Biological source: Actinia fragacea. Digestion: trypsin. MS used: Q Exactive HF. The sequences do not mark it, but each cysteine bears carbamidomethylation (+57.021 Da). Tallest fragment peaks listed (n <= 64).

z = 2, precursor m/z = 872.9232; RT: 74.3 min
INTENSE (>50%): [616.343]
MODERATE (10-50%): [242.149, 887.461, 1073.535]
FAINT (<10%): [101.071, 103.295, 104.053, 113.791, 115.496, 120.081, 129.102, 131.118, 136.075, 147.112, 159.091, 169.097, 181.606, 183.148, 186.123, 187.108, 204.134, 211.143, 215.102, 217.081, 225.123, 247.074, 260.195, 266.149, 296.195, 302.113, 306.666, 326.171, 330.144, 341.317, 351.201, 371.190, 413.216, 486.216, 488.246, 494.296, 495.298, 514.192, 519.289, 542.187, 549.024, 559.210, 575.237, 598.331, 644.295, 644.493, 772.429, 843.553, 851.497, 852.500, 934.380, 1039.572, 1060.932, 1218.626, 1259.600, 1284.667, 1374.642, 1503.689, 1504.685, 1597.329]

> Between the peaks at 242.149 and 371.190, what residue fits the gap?
The difference is 129.041, which corresponds to glutamate (E), residue mass 129.043.

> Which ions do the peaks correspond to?
y1 147.112 | y2 204.134 | y3 351.201 | y5 519.289 | y6 616.343 | y8 772.429 | y9 887.461 | y10 1073.535 | y11 1259.600 | y12 1374.642 | y13 1503.689 | b2 242.149 | b3 371.190 | b4 486.216 | y1-H2O 129.102 | y2-H2O 186.123 | y2-NH3 187.108 | b2-NH3 225.123 | int PA 169.097 | int PPA 266.149 | int DW 302.113 | int PPAF 413.216 | int QEDW 559.210 | Imm-Q 101.071 | Imm-F 120.081 | Imm-W 159.091 | y13 M+1 1504.685

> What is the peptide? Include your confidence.
IQEDWWDGVPPAFGK [99%]

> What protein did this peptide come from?
Dimethylglycine dehydrogenase, mitochondrial-like (LOC116305412, A0A6P8IV34, Actinia tenebrosa), residues 323 to 337.